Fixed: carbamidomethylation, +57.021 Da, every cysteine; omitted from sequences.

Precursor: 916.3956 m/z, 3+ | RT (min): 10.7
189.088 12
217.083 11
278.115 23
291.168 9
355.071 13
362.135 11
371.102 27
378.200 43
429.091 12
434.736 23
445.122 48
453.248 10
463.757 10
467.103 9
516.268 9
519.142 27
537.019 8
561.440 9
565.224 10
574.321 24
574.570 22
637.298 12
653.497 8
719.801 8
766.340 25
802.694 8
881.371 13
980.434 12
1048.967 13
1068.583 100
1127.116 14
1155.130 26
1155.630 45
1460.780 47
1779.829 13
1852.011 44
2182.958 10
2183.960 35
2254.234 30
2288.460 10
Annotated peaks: 189.088 (a2) | 217.083 (b2) | 291.168 (y3) | 362.135 (b3-H2O) | 378.200 (y4) | 565.224 (b5) | 637.298 (y6) | 766.340 (y7) | 881.371 (y8) | 980.434 (y9) | 1779.829 (y17) | 2182.958 (y21)
Best match: DTYNASSNDGKDEAGNKVDECVSSGK
Match confidence: high
Mods: only the fixed ones
Theoretical neutral mass: 2746.1624 Da
Matched intensity: 21%
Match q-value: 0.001
Protein: ATP-dependent RNA helicase DDX60, putative (PF3D7_0903400, Q8I3B4)
Position in protein: 1107-1132
Order not fixed by the main ion series: D1-T2, Y3-A5, S6-D9, G10-K17, C21-V22, S24-K26

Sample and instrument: This one is from Plasmodium falciparum 3D7. The proteins had been digested by trypsin. Instrument: Q Exactive.